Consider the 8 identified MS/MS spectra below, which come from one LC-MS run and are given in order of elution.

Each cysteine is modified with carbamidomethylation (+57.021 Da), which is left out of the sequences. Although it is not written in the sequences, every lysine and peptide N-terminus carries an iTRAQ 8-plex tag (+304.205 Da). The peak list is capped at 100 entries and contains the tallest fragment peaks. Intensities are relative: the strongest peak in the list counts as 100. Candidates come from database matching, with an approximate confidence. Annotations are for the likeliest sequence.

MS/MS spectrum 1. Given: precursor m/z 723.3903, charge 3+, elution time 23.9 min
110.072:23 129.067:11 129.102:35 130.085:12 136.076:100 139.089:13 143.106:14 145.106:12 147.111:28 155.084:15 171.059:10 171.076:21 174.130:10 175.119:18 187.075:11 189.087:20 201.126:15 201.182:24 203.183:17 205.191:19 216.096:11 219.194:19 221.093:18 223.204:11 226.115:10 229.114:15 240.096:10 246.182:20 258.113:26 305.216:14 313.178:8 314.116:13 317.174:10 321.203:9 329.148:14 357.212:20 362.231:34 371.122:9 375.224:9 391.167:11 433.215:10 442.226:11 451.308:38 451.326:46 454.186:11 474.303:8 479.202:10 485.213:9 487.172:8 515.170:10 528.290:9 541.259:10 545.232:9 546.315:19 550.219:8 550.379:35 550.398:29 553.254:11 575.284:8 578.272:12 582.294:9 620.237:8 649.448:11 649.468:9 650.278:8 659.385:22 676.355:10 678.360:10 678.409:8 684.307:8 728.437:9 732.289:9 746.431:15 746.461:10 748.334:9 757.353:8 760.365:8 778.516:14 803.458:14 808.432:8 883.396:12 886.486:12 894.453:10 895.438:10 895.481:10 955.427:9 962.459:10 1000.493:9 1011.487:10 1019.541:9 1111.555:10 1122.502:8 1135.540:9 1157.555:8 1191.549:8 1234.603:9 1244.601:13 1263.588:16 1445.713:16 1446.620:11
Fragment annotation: 362.23 b1 | 451.33 y1 | 546.32 b3 | 550.38 y2 | 649.45 y3 | 728.44 b5-H2O | 746.43 b5 | 803.46 b6 | 886.49 b7-H2O | 895.44 y15-NH3²⁺ | 1019.54 b8 | 1191.55 b10 | 1244.60 b11-H2O
Assignment: GPSLSGTDDGAQEVVK (confidence 90%)
Modified residues: only the fixed ones; Precursor mass error: -4.2 ppm

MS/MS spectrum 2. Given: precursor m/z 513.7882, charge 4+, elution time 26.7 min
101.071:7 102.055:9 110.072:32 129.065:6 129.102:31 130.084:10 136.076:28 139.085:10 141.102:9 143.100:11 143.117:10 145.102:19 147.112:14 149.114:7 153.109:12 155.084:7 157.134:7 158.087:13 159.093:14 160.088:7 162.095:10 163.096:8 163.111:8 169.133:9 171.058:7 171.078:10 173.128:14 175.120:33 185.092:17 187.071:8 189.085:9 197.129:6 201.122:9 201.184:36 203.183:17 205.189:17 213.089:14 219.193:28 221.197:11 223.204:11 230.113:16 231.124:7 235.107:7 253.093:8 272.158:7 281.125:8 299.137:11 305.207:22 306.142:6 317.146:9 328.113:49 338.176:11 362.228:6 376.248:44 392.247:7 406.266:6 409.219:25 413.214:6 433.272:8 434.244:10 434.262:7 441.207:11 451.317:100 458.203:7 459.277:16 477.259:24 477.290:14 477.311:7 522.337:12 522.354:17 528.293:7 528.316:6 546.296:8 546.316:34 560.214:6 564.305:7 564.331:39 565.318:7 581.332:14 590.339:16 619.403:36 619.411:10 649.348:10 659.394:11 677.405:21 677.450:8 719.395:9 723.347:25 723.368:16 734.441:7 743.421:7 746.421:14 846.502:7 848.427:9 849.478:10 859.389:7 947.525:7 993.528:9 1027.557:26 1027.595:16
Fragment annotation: 101.07 Imm-Q | 299.14 STQ-H2O internal | 317.15 STQ internal | 328.11 PDD internal | 376.25 b1 | 451.32 y1 | 477.29 b2 | 522.35 y2 | 546.32 b3-H2O | 564.33 b3 | 619.41 y3 | 659.39 b4-H2O | 677.41 b4 | 734.44 y4 | 746.42 b5-H2O | 849.48 y5
Assignment: ATSISTQLPDDPAK (confidence 99%)
Modified residues: only the fixed ones; Precursor mass error: -6.0 ppm

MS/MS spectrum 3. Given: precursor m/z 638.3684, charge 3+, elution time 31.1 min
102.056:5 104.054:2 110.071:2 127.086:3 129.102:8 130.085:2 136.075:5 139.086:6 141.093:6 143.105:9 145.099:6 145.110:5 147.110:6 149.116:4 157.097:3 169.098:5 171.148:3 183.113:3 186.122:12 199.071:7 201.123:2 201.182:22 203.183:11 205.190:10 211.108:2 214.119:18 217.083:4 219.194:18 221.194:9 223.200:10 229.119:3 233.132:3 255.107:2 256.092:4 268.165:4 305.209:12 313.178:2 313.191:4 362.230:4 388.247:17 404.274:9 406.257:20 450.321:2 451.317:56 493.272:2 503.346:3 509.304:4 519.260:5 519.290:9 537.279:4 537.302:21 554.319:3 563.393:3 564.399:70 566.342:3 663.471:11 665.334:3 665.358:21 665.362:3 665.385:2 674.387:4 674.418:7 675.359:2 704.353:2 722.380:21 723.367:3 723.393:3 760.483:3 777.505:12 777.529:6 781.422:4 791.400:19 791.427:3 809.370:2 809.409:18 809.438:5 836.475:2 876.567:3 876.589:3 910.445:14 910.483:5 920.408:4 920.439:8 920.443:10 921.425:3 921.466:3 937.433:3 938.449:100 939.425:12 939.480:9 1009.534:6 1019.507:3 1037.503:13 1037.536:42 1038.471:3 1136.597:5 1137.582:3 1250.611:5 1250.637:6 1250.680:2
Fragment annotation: 102.06 Imm-E | 104.05 Imm-M | 186.12 VN-CO internal | 199.07 SE-H2O internal | 201.12 EV-CO internal | 211.11 EV-H2O internal | 214.12 VN internal | 217.08 SE internal | 229.12 EV internal | 406.26 b1 | 451.32 y1 | 509.30 a2 | 519.29 b2-H2O | 537.30 b2 | 564.40 y2 | 663.47 y3 | 665.36 b3 | 722.38 b4 | 760.48 y4-NH3 | 777.51 y4 | 781.42 a5 | 791.40 b5-H2O | 809.41 b5 | 876.59 y5 | 920.44 b6-H2O | 921.43 b6-NH3 | 938.45 b6 | 1009.53 a7 | 1019.51 b7-H2O | 1037.54 b7 | 1136.60 b8 | 1250.64 b9
Assignment: TMQGSEVVNVLK (confidence 99%)
Modified residues: only the fixed ones; Precursor mass error: -4.1 ppm

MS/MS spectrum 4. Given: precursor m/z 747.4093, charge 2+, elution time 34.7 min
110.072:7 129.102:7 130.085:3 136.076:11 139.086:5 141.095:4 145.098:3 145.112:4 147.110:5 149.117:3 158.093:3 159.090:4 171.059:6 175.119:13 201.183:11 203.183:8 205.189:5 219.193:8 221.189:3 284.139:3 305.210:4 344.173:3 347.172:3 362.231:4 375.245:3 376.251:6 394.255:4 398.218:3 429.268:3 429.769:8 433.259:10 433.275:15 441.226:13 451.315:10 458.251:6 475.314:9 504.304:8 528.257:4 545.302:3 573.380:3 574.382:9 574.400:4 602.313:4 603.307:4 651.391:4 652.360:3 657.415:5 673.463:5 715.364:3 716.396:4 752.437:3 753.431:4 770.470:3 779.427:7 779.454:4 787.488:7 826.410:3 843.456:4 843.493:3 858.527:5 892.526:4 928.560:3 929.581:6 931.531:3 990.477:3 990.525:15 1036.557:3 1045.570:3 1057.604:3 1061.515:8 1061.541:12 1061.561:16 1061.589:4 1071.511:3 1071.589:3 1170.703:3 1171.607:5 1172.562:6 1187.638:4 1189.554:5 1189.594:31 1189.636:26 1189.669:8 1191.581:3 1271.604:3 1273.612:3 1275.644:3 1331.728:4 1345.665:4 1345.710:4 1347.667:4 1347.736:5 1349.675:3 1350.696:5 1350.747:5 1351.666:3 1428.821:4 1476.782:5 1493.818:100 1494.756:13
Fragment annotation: 158.09 y1-NH3 | 159.09 Imm-W | 175.12 y1 | 344.17 y2-NH3 | 433.28 b1 | 441.23 y3-NH3 | 458.25 y3 | 504.30 b2 | 528.26 y4-NH3 | 602.31 y5 | 651.39 b3 | 779.43 b4 | 826.41 y7-NH3 | 843.46 y7 | 892.53 b5 | 931.53 b6-H2O | 990.53 y8 | 1036.56 b7 | 1061.56 y9 | 1493.82 p
Assignment: QAFQIGSPWR (confidence 99%)
Modified residues: only the fixed ones; Precursor mass error: -3.5 ppm

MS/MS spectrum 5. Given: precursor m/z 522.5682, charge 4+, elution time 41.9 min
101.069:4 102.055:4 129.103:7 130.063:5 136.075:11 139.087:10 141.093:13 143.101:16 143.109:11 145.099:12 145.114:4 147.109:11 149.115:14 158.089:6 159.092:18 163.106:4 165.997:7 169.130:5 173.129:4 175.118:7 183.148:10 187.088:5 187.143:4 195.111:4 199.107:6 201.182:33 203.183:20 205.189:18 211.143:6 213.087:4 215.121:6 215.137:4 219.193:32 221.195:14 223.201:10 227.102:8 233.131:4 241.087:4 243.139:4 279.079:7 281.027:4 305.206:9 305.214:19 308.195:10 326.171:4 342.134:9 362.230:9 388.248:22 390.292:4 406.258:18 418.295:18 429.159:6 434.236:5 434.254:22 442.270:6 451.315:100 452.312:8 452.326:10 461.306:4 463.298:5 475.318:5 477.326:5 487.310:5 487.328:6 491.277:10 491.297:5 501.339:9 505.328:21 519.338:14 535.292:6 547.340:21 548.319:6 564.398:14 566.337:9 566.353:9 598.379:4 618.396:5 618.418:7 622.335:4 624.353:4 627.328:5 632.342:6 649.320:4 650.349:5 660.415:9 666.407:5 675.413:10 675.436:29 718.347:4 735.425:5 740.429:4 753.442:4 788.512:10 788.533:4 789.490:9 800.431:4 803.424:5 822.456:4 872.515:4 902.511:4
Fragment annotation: 102.06 Imm-E | 305.21 cleaved tag | 308.20 LPP internal | 406.26 b1 | 429.16 PEDS internal | 451.32 y1 | 477.33 a2 | 487.31 b2-H2O | 505.33 b2 | 564.40 y2 | 675.44 b4 | 735.43 y11²⁺ | 788.51 b5
Assignment: TVLGLPPLPEDSIK (confidence 99%)
Modified residues: only the fixed ones; Precursor mass error: -3.0 ppm

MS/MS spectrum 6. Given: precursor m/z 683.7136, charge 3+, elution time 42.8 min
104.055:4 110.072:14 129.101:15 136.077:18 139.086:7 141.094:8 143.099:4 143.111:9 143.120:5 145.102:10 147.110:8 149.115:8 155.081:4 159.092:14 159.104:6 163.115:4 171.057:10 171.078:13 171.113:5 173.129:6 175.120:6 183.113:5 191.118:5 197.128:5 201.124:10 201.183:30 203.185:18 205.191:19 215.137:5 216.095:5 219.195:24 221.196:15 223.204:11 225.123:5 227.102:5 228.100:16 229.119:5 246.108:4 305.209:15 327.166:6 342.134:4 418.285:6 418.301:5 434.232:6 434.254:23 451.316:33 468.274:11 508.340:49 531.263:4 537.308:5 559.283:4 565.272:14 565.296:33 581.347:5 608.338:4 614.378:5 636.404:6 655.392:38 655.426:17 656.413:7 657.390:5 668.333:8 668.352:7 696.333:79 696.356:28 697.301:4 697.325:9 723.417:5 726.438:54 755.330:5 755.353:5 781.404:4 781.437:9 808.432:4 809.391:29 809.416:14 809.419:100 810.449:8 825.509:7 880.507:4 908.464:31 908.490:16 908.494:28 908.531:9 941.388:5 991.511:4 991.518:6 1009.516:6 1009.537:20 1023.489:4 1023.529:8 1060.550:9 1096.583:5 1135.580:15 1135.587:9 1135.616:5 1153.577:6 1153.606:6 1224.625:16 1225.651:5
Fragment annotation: 104.06 Imm-M | 246.11 TSG internal | 434.25 b1 | 451.32 y1 | 508.34 y2 | 537.31 a2 | 565.30 b2 | 668.33 a3 | 696.33 b3 | 726.44 y4 | 808.43 y13²⁺ | 809.42 b4 | 825.51 y5 | 908.49 b5 | 991.52 b6-H2O | 1009.54 b6 | 1096.58 b7 | 1135.58 b8-H2O | 1153.58 b8 | 1224.63 b9
Assignment: EMMLVTSGAVAFGK (confidence 99%)
Modified residues: only the fixed ones; Precursor mass error: -3.4 ppm

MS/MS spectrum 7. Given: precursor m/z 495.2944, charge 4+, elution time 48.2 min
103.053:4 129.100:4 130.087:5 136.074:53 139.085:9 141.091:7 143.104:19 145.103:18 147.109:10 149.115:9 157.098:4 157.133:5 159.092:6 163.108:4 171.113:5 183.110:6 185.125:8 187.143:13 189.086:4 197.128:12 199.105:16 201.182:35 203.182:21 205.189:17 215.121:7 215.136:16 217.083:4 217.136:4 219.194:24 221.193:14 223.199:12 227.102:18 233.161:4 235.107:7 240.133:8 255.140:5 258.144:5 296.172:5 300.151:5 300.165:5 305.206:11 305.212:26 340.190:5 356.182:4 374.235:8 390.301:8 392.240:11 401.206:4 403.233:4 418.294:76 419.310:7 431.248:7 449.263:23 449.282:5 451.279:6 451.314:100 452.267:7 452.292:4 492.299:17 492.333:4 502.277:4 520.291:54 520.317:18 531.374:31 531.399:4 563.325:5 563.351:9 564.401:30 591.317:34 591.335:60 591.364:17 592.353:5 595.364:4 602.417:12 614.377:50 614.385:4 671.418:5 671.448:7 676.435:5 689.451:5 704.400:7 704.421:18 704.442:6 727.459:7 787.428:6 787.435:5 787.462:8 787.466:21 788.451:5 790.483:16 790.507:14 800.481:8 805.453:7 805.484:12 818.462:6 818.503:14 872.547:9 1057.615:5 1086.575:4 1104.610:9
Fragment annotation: 136.07 Imm-Y | 300.15 LAD internal | 305.21 cleaved tag | 392.24 b1 | 431.25 b2-H2O | 449.26 b2 | 451.31 y1 | 492.30 a3 | 591.34 b4 | 614.38 y2 | 704.42 b5 | 727.46 y3 | 1104.61 b9
Assignment: SGAALTLADFIYK (confidence 90%)
Modified residues: only the fixed ones; Precursor mass error: +4.5 ppm

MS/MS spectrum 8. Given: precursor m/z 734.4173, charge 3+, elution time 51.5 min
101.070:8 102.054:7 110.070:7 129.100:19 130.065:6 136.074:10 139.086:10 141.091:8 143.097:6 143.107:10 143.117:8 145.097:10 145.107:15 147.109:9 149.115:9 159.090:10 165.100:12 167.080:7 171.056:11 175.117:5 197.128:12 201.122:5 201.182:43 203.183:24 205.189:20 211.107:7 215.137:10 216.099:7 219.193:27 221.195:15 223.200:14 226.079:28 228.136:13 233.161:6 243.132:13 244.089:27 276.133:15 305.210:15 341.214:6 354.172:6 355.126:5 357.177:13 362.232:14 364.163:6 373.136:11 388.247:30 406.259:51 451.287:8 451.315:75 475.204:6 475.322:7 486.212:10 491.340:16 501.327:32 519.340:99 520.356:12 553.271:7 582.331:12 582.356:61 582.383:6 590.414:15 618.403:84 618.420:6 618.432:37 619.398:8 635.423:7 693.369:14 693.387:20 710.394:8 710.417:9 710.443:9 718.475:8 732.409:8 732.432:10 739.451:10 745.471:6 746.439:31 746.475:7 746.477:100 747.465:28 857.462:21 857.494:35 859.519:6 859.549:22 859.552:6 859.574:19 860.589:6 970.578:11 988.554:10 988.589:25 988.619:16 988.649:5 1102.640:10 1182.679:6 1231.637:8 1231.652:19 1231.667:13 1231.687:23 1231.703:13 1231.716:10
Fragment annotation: 101.07 Imm-Q | 102.05 Imm-E | 305.21 cleaved tag | 355.13 ENE-H2O internal | 357.18 LEN internal | 373.14 ENE internal | 406.26 b1 | 451.32 y1 | 491.34 a2 | 501.33 b2-H2O | 519.34 b2 | 582.36 y2 | 590.41 a3 | 618.42 b3 | 693.39 y3-NH3 | 710.42 y3 | 718.48 a4 | 746.48 b4 | 857.49 y4 | 859.55 b5 | 970.58 y5 | 988.59 b6 | 1102.64 b7 | 1231.69 b8
Assignment: TIVQLENEIFQMK (confidence 99%)
Modified residues: only the fixed ones; Precursor mass error: -3.9 ppm

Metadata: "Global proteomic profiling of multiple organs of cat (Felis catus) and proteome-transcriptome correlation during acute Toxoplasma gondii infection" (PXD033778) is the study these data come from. The sample analysed here came from Felis catus. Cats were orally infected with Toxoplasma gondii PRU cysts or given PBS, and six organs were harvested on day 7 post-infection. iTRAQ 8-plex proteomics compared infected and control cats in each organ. Tissue lysed in urea/thiourea, trypsin digestion, 8-plex iTRAQ labelling, SCX into 20 fractions, nanoLC on C18, TripleTOF 5600 data-dependent acquisition. Proteolysis: trypsin. Instrument: TripleTOF 5600.